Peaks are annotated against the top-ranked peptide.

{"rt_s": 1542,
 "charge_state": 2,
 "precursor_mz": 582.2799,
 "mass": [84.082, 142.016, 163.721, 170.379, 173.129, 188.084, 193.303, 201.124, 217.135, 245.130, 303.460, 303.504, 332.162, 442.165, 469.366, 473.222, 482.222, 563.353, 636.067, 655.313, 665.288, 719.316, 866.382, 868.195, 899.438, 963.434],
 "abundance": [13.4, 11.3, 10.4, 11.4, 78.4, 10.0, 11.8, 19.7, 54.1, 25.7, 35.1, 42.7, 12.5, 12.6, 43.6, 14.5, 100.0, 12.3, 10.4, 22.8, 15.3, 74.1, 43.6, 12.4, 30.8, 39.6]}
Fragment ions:
ion	m/z
y7	719.316
y8 +F	866.382
y9 +P	963.434
y9^2+	482.222
b2 +TV	201.124
y7-CH4SO	655.313
y9-CH4SO	899.438
y9-H2O^2+	473.222
a2	173.129
internal-PF-CO	217.135
internal-PF	245.130
internal-PFS	332.162
immonium K-NH3	84.082
Candidates:
  TVPFSGM[Oxidation]SGHK	very likely, 90%
Modifications: oxidation on M7
Intensity explained: 69%
Bonds covered: 3 of 10
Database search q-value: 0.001
Taxon: Drosophila melanogaster

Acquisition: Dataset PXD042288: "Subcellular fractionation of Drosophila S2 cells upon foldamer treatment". The sample was sourced from Drosophila melanogaster. Sample details: material: cultured cells; medium: Schneider's Drosophila medium; time: 48 h. Digested with trypsin. Instrument: Q Exactive HF (fragmentation by HCD).